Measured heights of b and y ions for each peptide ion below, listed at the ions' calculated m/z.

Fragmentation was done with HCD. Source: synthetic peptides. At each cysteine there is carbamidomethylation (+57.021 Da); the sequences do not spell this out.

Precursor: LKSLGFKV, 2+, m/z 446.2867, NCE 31
- (118.086 9%) y1
- (242.186 27%) b2
- (246.181 48%) y2
- (329.218 10%) b3
- (387.747 4%) b7++
- (389.745 23%) y7++
- (393.250 8%) y3
- (442.302 2%) b4
- (450.271 25%) y4
- (499.324 2%) b5
- (563.355 13%) y5
- (646.392 7%) b6
- (650.387 100%) y6
- (774.487 3%) b7
- (778.482 23%) y7

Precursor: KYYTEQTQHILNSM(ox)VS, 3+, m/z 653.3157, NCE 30
- (106.050 22%) y1
- (205.118 39%) y2
- (292.166 7%) b2
- (407.193 3%) b6++
- (455.229 7%) b3
- (457.716 3%) b7++
- (556.277 4%) b4
- (573.285 5%) y10++
- (590.275 49%) b9++
- (646.817 46%) b10++
- (685.319 8%) b5
- (703.359 61%) b11++
- (760.381 80%) b12++
- (803.897 100%) b13++
- (813.378 9%) b6
- (877.414 61%) b14++
- (926.949 8%) b15++
- (1042.484 8%) b8
- (1179.543 7%) b9
- (1292.627 4%) b10

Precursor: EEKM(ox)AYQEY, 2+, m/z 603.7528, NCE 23
- (182.081 100%) y1
- (259.092 13%) b2
- (311.124 48%) y2
- (387.187 3%) b3
- (439.182 32%) y3
- (448.695 16%) b7++
- (474.710 4%) y7++
- (513.216 51%) b8++
- (602.246 16%) y4
- (605.260 16%) b5
- (768.323 29%) b6
- (896.382 57%) b7
- (948.413 30%) y7
- (1025.424 34%) b8

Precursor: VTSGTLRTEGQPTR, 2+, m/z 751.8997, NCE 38
- (175.119 100%) y1
- (201.123 41%) b2
- (276.167 8%) y2
- (373.219 51%) y3
- (558.299 72%) y5
- (559.309 13%) b6
- (608.326 13%) y11++
- (651.842 13%) y12++
- (687.342 19%) y6
- (715.410 15%) b7
- (788.390 65%) y7
- (945.500 26%) b9
- (1002.521 11%) b10
- (1130.580 72%) b11

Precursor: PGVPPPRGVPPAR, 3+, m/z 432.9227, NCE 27
- (155.081 22%) b2
- (175.119 2%) y1
- (254.150 11%) b3
- (425.256 1%) y8++
- (473.783 9%) y9++
- (522.309 100%) y10++
- (571.843 8%) y11++
- (600.354 34%) y12++

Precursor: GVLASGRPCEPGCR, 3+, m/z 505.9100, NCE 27
- (157.097 8%) b2
- (270.181 10%) b3
- (341.218 2%) b4
- (489.224 7%) y4
- (544.740 13%) y9++
- (588.256 73%) y10++
- (623.774 100%) y11++
- (671.306 4%) b13++
- (680.316 68%) y12++
- (875.350 3%) y7

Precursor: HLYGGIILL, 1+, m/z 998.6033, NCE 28
- (251.150 40%) b2
- (414.214 24%) b3
- (471.235 10%) b4
- (528.257 24%) b5
- (641.341 85%) b6
- (748.460 10%) y7
- (754.425 100%) b7
- (861.544 1%) y8
- (867.509 78%) b8